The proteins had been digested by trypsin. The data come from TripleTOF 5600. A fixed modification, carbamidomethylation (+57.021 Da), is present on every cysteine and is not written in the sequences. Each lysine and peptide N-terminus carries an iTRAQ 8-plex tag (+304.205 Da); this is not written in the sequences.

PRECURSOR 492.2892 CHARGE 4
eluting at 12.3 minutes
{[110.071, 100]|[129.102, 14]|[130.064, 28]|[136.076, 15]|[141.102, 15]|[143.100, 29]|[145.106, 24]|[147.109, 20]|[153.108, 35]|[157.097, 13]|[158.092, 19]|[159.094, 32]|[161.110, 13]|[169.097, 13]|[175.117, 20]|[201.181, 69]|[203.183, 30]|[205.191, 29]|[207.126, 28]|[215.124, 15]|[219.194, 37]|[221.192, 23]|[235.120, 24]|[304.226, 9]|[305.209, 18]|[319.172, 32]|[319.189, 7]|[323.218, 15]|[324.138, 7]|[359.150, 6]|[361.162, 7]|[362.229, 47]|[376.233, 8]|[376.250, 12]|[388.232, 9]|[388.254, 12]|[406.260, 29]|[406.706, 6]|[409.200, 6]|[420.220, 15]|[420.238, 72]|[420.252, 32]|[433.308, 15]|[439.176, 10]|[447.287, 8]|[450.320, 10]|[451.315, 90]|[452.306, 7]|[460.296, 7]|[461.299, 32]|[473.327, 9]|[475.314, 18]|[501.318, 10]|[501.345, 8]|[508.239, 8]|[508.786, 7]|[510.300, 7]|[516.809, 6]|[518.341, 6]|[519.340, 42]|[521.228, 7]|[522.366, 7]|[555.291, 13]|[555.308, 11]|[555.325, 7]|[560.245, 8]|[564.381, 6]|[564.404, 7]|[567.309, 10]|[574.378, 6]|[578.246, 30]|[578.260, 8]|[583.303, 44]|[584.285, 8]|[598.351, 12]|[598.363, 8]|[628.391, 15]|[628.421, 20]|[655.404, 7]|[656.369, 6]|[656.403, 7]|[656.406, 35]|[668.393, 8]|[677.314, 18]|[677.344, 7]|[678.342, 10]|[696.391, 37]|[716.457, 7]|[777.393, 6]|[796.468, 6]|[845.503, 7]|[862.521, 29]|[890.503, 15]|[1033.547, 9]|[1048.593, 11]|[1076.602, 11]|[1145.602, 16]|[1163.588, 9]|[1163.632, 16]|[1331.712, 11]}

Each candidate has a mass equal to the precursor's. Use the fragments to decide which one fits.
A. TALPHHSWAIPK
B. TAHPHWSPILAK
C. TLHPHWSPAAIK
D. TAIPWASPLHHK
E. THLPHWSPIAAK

Result: C, TLHPHWSPAAIK. Count of matched b and y ions: 3 for A, 3 for B, 9 for C, 2 for D and 6 for E.

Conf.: 99%
Peaks accounted for:
- y1+ +K, 451.315
- y2+ +I, 564.404
- b1+ +T, 406.260
- b2+ +L, 519.340
- b3+ +H, 656.403
- b5+ +PH, 890.503
- b6+ +W, 1076.602
- b7+ +S, 1163.632
- b9+ +PA, 1331.712
- y1-H2O+, 433.308
- y8-H2O++, 598.351
- b7-H2O+, 1145.602
- a5+, 862.521
- a6+, 1048.593
- H immonium, 110.071
- W immonium, 159.094